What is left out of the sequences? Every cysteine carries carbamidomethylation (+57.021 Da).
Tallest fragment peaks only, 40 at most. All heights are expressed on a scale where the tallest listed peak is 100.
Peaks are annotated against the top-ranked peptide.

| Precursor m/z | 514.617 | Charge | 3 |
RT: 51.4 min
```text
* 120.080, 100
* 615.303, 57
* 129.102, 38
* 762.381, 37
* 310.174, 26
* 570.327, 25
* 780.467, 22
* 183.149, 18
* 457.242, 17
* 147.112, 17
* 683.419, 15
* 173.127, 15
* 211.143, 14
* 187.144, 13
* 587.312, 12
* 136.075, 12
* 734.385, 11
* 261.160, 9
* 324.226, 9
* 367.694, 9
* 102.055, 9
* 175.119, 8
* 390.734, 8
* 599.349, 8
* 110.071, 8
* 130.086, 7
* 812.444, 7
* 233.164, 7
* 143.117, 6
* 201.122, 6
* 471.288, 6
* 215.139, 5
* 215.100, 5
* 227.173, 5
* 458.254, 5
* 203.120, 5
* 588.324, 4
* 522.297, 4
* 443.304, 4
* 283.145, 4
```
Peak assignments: 147.11 -> y1+, 310.17 -> y2+, 457.24 -> y3+, 570.33 -> y4+, 683.42 -> y5+, 780.47 -> y6+, 390.73 -> y6++, 201.12 -> b2+, 615.30 -> b5+, 762.38 -> b6+, 129.10 -> y1-H2O+, 130.09 -> y1-NH3+, 173.13 -> a2+, 587.31 -> a5+, 183.15 -> internal-PL-CO, 211.14 -> internal-PL, 227.17 -> internal-LL, 233.16 -> internal-LF-CO, 261.16 -> internal-LF, 324.23 -> internal-PLL, 102.06 -> immonium E, 120.08 -> immonium F, 136.08 -> immonium Y
Ranked matches:
1) SIREEFPLLFYK (0.99)
Modifications: none
Formula: C75H112N16O19
Calculated monoisotopic mass: 1540.8290 Da
Explained intensity: 81%
Precursor neutral mass: 1540.829 Da

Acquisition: Organism: Arabidopsis thaliana. Experimental condition: strain: Col-0; material: seedling nuclei; time: 15-day-old seedlings; medium: MS medium with 1% sucrose; extract: nuclear protein extract. Digestion enzyme: trypsin. Instrument | Q Exactive Plus.